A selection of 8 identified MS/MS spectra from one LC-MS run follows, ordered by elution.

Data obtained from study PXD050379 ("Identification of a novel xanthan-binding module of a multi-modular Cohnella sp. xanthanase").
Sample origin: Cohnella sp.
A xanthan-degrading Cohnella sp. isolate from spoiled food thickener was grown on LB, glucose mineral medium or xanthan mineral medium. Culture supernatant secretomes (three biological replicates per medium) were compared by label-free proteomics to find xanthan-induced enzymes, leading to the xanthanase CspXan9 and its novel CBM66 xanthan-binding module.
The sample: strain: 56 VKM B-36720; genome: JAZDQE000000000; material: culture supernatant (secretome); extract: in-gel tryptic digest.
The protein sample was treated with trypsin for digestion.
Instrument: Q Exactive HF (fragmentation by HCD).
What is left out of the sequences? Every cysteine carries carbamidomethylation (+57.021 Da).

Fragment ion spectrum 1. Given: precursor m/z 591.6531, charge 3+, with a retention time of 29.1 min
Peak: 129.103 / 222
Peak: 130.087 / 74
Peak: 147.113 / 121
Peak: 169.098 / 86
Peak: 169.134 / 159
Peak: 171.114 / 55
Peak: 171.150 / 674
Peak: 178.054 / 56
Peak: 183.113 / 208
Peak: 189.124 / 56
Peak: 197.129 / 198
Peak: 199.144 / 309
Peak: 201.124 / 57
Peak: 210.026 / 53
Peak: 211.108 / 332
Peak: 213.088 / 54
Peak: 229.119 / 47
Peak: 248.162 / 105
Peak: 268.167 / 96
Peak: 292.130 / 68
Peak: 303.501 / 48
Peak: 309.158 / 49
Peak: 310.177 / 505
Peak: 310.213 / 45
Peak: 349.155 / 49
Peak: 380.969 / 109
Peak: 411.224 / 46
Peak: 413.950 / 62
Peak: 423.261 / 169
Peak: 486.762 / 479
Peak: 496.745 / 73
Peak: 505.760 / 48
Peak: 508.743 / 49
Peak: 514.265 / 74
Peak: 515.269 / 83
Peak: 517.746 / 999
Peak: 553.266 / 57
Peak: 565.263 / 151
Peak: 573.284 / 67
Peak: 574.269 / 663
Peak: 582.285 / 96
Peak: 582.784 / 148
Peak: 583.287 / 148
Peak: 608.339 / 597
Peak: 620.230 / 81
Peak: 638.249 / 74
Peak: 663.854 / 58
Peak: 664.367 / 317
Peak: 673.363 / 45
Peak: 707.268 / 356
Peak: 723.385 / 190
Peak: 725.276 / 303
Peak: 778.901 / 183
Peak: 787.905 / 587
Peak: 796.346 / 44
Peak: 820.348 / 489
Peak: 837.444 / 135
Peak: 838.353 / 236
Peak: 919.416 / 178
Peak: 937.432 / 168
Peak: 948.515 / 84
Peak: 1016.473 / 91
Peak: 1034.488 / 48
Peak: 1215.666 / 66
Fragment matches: y1+ +K at 147.113, y2+ +T at 248.162, y10+ at 948.515, y13+ +PGI at 1215.666, y13++ at 608.339, y15++ +TE at 723.385, y16++ +E at 787.905, y17++ +V at 837.444, b2+ +VV at 199.144, y1-H2O+ at 129.103, y1-NH3+ at 130.087, y14-H2O++ at 663.854, y16-H2O++ at 778.901, b3-H2O+ at 310.177, b4-H2O+ at 411.224, a2+ at 171.150, int PGI at 268.167
Top candidate: VVETEPGIKGNTATGATK
Estimated probability: 90%
Stretches of unproven order: T4-E5, P6-I8, K9-A16

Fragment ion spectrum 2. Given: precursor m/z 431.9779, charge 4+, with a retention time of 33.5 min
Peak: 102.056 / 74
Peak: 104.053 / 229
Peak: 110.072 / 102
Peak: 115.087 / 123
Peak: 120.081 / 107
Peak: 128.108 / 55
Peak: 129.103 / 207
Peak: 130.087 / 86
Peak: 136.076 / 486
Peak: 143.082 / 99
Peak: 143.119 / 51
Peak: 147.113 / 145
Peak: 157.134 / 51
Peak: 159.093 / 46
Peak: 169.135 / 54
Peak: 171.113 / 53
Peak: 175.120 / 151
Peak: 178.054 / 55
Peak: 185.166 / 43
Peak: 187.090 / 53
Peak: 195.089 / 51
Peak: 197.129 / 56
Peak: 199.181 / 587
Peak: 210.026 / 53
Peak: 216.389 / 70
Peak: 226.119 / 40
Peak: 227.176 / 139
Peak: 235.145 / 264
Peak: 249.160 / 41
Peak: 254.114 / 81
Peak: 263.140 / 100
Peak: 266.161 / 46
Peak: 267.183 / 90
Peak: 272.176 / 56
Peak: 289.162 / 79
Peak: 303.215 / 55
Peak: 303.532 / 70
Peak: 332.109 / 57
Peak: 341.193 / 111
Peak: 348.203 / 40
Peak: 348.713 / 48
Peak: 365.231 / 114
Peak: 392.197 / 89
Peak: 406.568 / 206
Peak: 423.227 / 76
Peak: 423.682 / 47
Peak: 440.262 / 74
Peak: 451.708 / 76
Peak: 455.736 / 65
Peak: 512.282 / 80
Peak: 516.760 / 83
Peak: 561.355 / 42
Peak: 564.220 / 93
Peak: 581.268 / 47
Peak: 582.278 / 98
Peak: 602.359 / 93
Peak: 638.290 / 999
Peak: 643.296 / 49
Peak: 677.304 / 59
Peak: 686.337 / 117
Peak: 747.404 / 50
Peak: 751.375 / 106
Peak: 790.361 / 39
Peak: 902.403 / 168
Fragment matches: y1+ +K at 147.113, y3+ +GH at 341.193, y4+ +V at 440.262, y6+ +DM at 686.337, y8+ +SE at 902.403, y8++ at 451.708, b2+ +KH at 266.161, b3+ +V at 365.231, b5+ +PV at 561.355, y1-H2O+ at 129.103, y1-NH3+ at 130.087, y4-NH3+ at 423.227, b3-NH3+ at 348.203, b5-H2O++ at 272.176, int SED at 332.109, imm. E at 102.056, imm. M at 104.053, imm. H at 110.072, imm. Y at 136.076
Top candidate: KHVPVYVSEDMVGHK
Estimated probability: 99%
Stretches of unproven order: K1-H2, P4-V5, Y6-V7, S8-E9, D10-M11, G13-H14

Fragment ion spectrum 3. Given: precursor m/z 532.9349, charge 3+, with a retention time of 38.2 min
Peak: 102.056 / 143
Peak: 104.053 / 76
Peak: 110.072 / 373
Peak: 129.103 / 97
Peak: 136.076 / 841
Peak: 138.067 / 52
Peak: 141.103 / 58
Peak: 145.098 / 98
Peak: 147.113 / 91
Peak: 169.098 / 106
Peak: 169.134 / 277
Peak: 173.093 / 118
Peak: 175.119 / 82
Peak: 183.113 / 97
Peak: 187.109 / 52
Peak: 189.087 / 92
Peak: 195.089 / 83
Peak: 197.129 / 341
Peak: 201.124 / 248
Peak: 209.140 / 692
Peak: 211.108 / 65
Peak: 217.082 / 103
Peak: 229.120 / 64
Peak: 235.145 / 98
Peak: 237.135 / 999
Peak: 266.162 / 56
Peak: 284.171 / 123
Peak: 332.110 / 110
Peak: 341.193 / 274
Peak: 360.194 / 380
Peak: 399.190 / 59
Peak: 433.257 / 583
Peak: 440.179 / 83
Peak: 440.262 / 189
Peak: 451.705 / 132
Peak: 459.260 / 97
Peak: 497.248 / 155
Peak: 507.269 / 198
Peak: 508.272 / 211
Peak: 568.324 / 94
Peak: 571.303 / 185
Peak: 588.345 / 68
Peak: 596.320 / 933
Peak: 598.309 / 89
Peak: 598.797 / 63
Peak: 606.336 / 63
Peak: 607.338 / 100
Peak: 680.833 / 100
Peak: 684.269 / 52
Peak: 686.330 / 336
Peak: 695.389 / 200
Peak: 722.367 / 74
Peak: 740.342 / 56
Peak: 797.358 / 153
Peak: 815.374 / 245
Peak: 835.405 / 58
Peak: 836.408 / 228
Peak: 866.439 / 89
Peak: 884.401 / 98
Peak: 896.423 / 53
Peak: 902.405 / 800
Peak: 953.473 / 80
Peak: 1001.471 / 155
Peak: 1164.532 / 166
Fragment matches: y1+ +K at 147.113, y2+ +H at 284.171, y3+ +G at 341.193, y4+ +V at 440.262, y5+ +M at 571.303, y6+ +D at 686.330, y7+ +E at 815.374, y8+ +S at 902.405, y8++ at 451.705, y9+ +V at 1001.471, y10+ +Y at 1164.532, y12++ +PV at 680.833, b2+ +HV at 237.135, b4+ +PV at 433.257, b5+ +Y at 596.320, b6+ +V at 695.389, y1-H2O+ at 129.103, y2-H2O+ at 266.162, y7-H2O+ at 797.358, y8-H2O+ at 884.401, a2+ at 209.140, a5+ at 568.324, int VS-H2O at 169.098, int VP-CO at 169.134, int VS at 187.109, int SE-CO at 189.087, int GH at 195.089, int VP at 197.129, int SE at 217.082, int SED at 332.110, int PVY at 360.194, int VPVY at 459.260, imm. E at 102.056, imm. M at 104.053, imm. H at 110.072, imm. Y at 136.076
Top candidate: HVPVYVSEDMVGHK
Estimated probability: 99%
Stretches of unproven order: H1-V2, P3-V4

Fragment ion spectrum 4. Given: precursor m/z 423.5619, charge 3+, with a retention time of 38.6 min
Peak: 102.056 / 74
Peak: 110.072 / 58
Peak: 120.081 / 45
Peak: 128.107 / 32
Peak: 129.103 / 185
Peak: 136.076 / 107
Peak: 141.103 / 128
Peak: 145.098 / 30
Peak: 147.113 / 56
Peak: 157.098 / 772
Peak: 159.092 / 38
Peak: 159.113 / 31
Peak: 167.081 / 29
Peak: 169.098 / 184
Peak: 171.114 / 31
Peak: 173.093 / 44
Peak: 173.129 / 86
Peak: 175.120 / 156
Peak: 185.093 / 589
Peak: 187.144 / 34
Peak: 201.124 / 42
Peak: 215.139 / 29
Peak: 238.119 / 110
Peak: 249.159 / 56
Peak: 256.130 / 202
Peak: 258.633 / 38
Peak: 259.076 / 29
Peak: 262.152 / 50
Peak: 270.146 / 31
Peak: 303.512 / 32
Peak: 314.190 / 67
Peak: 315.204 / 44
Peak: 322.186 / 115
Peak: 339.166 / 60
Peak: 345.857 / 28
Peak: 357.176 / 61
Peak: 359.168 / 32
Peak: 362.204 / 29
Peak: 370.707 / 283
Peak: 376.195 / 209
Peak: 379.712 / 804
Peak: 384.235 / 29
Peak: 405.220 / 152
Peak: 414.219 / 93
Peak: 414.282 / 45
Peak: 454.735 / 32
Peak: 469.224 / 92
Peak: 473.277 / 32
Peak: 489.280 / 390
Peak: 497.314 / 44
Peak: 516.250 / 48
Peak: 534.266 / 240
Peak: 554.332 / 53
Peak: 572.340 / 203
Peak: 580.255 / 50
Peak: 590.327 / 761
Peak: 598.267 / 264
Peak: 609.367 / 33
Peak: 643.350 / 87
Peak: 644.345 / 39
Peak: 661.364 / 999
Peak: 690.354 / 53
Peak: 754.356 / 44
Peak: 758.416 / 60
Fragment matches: y1+ +R at 175.120, y2+ +F at 322.186, y3+ +M[Oxidation] at 469.224, y4+ +E at 598.267, y6+ +GV at 754.356, b3+ +KSV at 315.204, b6+ +VTG at 572.340, y4-CH4SO+ at 534.266, y4-H2O+ at 580.255, y6-CH4SO+ at 690.354, b5-H2O+ at 497.314, b5-H2O++ at 249.159, b6-H2O+ at 554.332, imm. E at 102.056, imm. F at 120.081
Top candidate: KSVVTGVEM[Oxidation]FR
Estimated probability: 90%
Protein: Elongation factor Tu (tuf, A0ABT6T976)
Stretches of unproven order: K1-V3, V4-T5

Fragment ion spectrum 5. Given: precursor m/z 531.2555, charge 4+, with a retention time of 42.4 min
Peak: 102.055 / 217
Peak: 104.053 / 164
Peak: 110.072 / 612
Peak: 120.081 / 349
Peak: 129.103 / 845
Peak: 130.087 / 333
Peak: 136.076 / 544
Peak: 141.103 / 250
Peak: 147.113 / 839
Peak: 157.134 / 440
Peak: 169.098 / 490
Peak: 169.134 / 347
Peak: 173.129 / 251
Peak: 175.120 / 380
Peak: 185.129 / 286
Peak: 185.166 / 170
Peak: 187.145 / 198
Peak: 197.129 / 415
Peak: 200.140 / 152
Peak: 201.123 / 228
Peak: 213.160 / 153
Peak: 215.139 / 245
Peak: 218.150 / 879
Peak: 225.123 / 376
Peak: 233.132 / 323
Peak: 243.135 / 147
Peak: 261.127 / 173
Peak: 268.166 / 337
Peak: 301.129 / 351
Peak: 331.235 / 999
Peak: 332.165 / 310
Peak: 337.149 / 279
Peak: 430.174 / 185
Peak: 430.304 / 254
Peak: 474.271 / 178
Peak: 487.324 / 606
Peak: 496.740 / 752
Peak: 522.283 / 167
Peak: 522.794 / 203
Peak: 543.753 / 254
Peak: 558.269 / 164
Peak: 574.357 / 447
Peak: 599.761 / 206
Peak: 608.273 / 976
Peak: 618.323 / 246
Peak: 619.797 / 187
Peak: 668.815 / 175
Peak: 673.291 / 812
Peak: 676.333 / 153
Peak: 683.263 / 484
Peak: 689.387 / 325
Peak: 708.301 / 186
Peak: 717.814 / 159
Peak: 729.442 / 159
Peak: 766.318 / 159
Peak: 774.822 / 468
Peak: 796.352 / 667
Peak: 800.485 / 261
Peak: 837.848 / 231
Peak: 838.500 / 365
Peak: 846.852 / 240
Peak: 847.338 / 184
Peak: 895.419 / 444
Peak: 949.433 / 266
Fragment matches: y1+ +K at 147.113, y2+ +A at 218.150, y3+ +I at 331.235, y4+ +V at 430.304, y5+ +G at 487.324, y6+ +S at 574.357, y7+ +D at 689.387, y12++ at 668.815, b5+ at 558.269, b6+ +D at 673.291, b6++ at 337.149, b8+ +LY at 949.433, b9++ +H at 543.753, b10++ +E at 608.273, b13++ +MSD at 774.822, b15++ +SG at 846.852, y1-H2O+ at 129.103, y1-NH3+ at 130.087, y2-H2O+ at 200.140, y2-NH3+ at 201.123, b10-NH3++ at 599.761, b12-H2O++ at 708.301, b13-NH3++ at 766.318, b15-H2O++ at 837.848, int IA-CO at 157.134, int IA at 185.129, int VI-CO at 185.166, int VI at 213.160, int YH at 301.129, int YHE at 430.174, imm. E at 102.055, imm. M at 104.053, imm. H at 110.072, imm. Y at 136.076
Top candidate: TREGNDLYHEMSDSGVIAK
Estimated probability: 99%
Protein: ATP synthase subunit beta (atpD, A0ABT6TWT1)
Stretches of unproven order: T1-N5, M11-S12

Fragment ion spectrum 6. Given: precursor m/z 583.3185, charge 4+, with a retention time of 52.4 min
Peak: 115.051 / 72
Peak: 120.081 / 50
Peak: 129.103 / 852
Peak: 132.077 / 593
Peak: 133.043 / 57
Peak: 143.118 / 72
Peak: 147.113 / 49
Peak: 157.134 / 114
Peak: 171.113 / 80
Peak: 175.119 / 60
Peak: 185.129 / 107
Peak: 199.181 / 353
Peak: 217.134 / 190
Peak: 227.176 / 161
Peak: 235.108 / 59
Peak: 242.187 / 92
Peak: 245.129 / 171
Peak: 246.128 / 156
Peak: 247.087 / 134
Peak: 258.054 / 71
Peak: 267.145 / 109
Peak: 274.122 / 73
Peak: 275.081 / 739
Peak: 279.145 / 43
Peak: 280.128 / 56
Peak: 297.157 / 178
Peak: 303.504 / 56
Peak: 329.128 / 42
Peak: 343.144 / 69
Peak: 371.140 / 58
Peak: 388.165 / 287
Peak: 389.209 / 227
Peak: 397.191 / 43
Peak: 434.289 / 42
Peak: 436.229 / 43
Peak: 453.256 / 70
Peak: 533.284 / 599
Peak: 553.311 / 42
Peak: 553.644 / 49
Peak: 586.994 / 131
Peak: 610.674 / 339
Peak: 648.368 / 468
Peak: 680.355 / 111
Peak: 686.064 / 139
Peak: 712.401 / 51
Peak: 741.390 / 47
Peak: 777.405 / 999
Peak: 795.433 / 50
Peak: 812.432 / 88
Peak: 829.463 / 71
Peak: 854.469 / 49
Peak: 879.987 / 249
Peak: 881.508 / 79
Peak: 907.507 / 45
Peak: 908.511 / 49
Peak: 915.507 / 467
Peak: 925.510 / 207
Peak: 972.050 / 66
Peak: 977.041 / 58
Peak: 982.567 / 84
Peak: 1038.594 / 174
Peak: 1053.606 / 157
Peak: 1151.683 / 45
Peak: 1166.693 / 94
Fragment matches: y1+ +R at 175.119, y4+ +FGG at 436.229, y5+ +P at 533.284, y5++ at 267.145, y6+ +F at 680.355, y7+ +P at 777.405, y7++ at 389.209, y8++ +K at 453.256, y15++ at 829.463, y15+++ at 553.311, y16++ +T at 879.987, y16+++ at 586.994, y17++ +A at 915.507, y17+++ at 610.674, y18++ +I at 972.050, y18+++ at 648.368, y19+++ +I at 686.064, b2+ +NC at 275.081, b3+ +I at 388.165, b2-NH3+ at 258.054, b3-NH3+ at 371.140, a2+ at 247.087, int GG at 115.051, int IA-CO at 157.134, int IA at 185.129, int II-CO at 199.181, int PF-CO at 217.134, int II at 227.176, int LK at 242.187, int PF at 245.129, int CI-CO at 246.128, int CI at 274.122, imm. F at 120.081, imm. C(cam) at 133.043, y15+++ M+1 at 553.644
Top candidate: NCIIATGSRPIELKPFPFGGR
Estimated probability: 99%
Stretches of unproven order: N1-C2, G7-L13, F18-G20

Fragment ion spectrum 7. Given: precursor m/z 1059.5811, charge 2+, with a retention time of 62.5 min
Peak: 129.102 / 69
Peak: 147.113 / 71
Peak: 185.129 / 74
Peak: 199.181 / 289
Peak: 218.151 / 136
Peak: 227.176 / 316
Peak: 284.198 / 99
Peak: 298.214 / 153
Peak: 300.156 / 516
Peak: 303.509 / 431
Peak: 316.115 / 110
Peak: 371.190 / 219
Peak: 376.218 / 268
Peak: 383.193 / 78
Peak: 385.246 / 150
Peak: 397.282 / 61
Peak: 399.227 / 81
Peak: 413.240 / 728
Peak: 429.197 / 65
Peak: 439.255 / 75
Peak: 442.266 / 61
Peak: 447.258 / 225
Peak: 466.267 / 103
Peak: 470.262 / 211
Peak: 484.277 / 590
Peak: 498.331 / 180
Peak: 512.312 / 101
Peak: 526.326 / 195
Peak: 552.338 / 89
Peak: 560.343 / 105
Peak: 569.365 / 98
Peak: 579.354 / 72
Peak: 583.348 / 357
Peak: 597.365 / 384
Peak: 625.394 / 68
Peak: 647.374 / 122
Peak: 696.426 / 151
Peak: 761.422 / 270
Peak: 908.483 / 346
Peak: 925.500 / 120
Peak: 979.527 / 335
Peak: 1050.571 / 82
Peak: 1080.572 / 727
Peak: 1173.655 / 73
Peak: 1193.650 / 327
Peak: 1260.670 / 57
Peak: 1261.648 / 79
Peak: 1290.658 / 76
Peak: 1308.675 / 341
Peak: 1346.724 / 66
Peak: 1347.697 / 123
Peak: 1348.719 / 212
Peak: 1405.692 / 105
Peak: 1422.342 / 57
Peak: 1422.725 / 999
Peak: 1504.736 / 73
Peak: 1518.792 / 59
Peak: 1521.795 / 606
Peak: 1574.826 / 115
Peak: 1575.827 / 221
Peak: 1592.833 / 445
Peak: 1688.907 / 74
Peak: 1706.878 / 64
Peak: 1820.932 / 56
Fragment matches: y1+ +K at 147.113, y2+ +A at 218.151, y4+ +GT at 376.218, y5+ +A at 447.258, y6+ +L at 560.343, y7+ +S at 647.374, y8+ +N at 761.422, y9+ +F at 908.483, y10+ +A at 979.527, y11+ +T at 1080.572, y12+ +I at 1193.650, y13+ +D at 1308.675, y14+ +N at 1422.725, y15+ +V at 1521.795, y16+ +A at 1592.833, y18+ +DL at 1820.932, b2+ +IL at 227.176, b3+ +A at 298.214, b4+ +D at 413.240, b5+ +L at 526.326, b6+ +A at 597.365, b7+ +V at 696.426, b9+ +ND at 925.500, y1-H2O+ at 129.102, y13-H2O+ at 1290.658, y14-NH3+ at 1405.692, y16-H2O+ at 1574.826, y17-NH3+ at 1688.907, b6-H2O+ at 579.354, a2+ at 199.181, a4+ at 385.246, a5+ at 498.331, a6+ at 569.365, p-H2O++ at 1050.571, int LA at 185.129, int LAV at 284.198, int LAD at 300.156, int DLAV at 399.227
Top candidate: ILADLAVNDITAFNSLAGTAK
Estimated probability: 99%
Protein: Large ribosomal subunit protein bL20 (rplT, A0ABT6TK18)
Stretches of unproven order: G18-T19

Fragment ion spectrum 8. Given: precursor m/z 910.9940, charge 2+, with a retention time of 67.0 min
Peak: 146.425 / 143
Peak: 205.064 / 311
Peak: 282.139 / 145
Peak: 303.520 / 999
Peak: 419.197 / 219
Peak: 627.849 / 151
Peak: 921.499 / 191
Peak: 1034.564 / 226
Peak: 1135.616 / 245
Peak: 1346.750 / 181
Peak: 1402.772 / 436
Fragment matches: y7+ at 921.499, y8+ +I at 1034.564, y9+ +T at 1135.616, y12+ +GPI at 1402.772, b2+ +GM[Oxidation] at 205.064, b4+ +LT at 419.197
Top candidate: GM[Oxidation]LTGPITILNWSFVR
Estimated probability: 90%
Protein: 5-methyltetrahydropteroyltriglutamate--homocysteine methyltransferase (metE, A0ABT6TE41)
Stretches of unproven order: G1-M2, L3-T4, G5-I7, L10-R16